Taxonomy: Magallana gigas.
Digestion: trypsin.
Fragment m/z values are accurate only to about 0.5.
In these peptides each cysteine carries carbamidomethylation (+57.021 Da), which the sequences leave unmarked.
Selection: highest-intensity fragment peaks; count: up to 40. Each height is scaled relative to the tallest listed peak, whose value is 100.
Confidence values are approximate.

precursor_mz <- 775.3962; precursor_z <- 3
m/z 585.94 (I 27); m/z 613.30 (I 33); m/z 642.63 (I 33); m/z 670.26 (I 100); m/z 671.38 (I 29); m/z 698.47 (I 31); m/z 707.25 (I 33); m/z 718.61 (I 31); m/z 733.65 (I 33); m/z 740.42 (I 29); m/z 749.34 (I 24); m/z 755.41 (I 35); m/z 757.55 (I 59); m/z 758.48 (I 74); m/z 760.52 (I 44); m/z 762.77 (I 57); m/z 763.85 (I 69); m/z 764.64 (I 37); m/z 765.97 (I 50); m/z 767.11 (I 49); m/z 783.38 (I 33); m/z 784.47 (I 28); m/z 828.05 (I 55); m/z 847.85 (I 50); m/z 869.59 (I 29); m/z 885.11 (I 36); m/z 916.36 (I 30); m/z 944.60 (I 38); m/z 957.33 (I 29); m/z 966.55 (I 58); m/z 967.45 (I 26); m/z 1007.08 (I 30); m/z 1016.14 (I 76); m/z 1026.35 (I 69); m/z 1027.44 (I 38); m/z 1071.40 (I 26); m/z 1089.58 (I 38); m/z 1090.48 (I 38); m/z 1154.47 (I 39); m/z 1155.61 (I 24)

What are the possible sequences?
SAEKPLTSEQVQNELGGYVFK
Match confidence: almost certain, 99%

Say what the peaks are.
y5: 613.30
y6 +G: 670.26
y7 +L: 783.38
y9 +NE: 1026.35
y10 +Q: 1154.47
b10: 1071.40
b11++ +V: 585.94
b13++ +QN: 707.25
b15++ +EL: 828.05
b17++ +GG: 885.11
b18++ +Y: 966.55
b19++ +V: 1016.14
b20++ +F: 1089.58
y20-H2O+++: 740.42
b18-H2O++: 957.33
y6 13C: 671.38
y9 13C: 1027.44
y10 13C: 1155.61

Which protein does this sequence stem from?
TROVE domain-containing protein (A0A8W8IBK4), residues 30 to 50 (other genes whose proteins hold it: 1).